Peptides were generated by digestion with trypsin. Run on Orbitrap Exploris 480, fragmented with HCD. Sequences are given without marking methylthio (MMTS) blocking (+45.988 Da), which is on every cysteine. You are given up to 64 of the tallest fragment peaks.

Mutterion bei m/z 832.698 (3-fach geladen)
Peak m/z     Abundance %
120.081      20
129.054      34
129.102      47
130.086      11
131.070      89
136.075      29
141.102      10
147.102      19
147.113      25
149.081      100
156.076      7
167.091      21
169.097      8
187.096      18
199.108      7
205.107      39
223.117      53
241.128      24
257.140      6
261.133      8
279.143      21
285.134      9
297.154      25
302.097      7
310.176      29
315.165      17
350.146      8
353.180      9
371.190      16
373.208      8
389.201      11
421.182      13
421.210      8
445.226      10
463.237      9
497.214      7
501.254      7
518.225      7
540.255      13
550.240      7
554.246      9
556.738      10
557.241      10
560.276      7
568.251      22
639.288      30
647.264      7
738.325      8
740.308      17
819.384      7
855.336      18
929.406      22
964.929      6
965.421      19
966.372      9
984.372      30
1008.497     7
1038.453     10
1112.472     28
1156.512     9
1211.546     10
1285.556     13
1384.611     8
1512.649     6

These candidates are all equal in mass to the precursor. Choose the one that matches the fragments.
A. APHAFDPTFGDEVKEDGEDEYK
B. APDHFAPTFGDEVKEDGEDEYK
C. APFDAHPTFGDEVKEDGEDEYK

Answer B: APDHFAPTFGDEVKEDGEDEYK. Matched b and y ions: 16 for A, 20 for B and 16 for C.

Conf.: very high
Annotated peaks:
ion	m/z
imm F	120.081
y1-H2O	129.102
y1-NH3	130.086
imm Y	136.075
a2	141.102
y1	147.113
b2	169.097
GDE internal	302.097
y2	310.176
PDH internal	350.146
b4	421.182
y3-H2O	421.210
PDHF internal	497.214
PTFGD internal	518.225
a5	540.255
b5-H2O	550.240
y4	554.246
y9++	556.738
y9++ isotope	557.241
b5	568.251
b6	639.288
PTFGDE internal	647.264
y19+++	738.325
y6	740.308
b8-H2O	819.384
y7	855.336
y16++	929.406
y17++	964.929
y8-H2O	966.372
y8	984.372
y18++	1038.453
y9	1112.472
b11	1156.512
y10	1211.546
b12	1285.556
b13	1384.611
y13	1512.649